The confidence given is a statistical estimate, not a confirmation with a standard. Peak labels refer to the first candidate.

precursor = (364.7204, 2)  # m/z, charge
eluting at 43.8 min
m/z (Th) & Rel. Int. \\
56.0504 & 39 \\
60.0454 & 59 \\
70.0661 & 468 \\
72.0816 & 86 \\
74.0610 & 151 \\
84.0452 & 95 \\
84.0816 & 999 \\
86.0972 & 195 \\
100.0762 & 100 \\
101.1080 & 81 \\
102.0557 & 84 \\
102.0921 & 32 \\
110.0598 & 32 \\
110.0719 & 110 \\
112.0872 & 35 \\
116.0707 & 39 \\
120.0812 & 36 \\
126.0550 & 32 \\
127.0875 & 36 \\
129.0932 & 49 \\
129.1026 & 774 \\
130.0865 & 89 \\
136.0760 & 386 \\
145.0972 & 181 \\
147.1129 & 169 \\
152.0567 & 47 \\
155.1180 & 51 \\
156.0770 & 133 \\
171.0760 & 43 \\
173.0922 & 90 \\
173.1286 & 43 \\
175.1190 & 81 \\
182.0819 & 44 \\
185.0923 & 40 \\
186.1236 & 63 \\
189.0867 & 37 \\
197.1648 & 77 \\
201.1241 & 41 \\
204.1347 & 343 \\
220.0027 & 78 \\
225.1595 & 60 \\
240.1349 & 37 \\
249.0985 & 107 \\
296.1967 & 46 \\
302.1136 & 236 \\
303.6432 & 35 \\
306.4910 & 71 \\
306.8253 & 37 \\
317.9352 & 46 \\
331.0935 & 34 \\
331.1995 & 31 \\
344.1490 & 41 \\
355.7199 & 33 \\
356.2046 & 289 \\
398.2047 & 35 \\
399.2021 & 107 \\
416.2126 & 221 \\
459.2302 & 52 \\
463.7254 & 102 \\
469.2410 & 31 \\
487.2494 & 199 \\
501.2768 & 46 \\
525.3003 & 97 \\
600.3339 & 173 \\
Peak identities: 147.1129 = y(1) +K, 204.1347 = y(2) +G, 416.2126 = y(4) +PD, 487.2494 = y(5) +A, 600.3339 = y(6) +L, 525.3003 = b(5), 129.1026 = y(1)-H2O, 130.0865 = y(1)-NH3, 186.1236 = y(2)-H2O, 398.2047 = y(4)-H2O, 469.2410 = y(5)-H2O, 225.1595 = b(2)-NH3, 296.1967 = b(3)-NH3, 101.1080 = a(1), 356.2046 = prec-NH3(2+), 70.0661 = P immonium, 84.0816 = K-NH3 immonium, 86.0972 = L/I immonium
Assignment: KLAPDGK
Match confidence: secure, 99%
PTMs: none; Theoretical neutral mass: 727.4228 Da; Matched intensity: 56%; Bond coverage: 5 of 6; Neutral mass: 727.426 Da; Residues the ladder does not order: P4-D5

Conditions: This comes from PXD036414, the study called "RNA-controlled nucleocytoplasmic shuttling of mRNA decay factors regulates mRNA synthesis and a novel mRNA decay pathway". Sample source (organism): Saccharomyces cerevisiae. Sample details: treatment: anti-FLAG pull-down (bait Xrn1-FLAG); extract: SDS-PAGE in-gel tryptic digest. enzyme=trypsin. Tandem mass spectra were obtained on Q Exactive by means of HCD fragmentation.